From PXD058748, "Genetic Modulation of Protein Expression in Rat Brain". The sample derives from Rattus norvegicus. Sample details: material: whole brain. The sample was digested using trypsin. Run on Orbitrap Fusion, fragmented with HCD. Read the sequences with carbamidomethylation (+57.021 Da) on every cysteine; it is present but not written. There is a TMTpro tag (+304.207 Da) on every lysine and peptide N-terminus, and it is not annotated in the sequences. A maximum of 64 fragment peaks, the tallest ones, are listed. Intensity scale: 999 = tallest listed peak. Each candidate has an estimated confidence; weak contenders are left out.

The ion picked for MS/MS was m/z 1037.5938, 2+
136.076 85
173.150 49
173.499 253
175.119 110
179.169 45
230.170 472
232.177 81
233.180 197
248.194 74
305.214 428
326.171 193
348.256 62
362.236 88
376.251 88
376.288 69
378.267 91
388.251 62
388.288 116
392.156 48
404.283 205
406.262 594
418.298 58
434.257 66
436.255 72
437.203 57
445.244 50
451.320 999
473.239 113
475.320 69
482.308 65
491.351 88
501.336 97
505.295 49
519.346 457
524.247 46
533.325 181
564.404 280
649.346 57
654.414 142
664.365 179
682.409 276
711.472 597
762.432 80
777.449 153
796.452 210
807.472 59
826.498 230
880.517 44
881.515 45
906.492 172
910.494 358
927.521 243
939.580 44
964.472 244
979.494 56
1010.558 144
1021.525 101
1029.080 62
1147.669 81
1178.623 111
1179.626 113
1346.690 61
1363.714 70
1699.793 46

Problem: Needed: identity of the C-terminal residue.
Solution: Lysine, symbol K.

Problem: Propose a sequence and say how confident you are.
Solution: TLYNNQPIDFLK [0.99]

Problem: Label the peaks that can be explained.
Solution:
imm. Y: 136.08
whole tag: 305.21
internal PID: 326.17
a1: 378.27
internal YNN: 392.16
b1: 406.26
y1: 451.32
internal PIDF: 473.24
a2: 491.35
b2-H2O: 501.34
b2: 519.35
y2: 564.40
a3: 654.41
b3: 682.41
y3: 711.47
b4: 796.45
y4: 826.50
b5: 910.49
y5: 939.58
b6-NH3: 1021.53
prec-NH3++: 1029.08
y7-NH3: 1147.67
b9-NH3: 1346.69
b9: 1363.71

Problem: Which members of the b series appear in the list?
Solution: b1, b2, b3, b4, b5 and b9.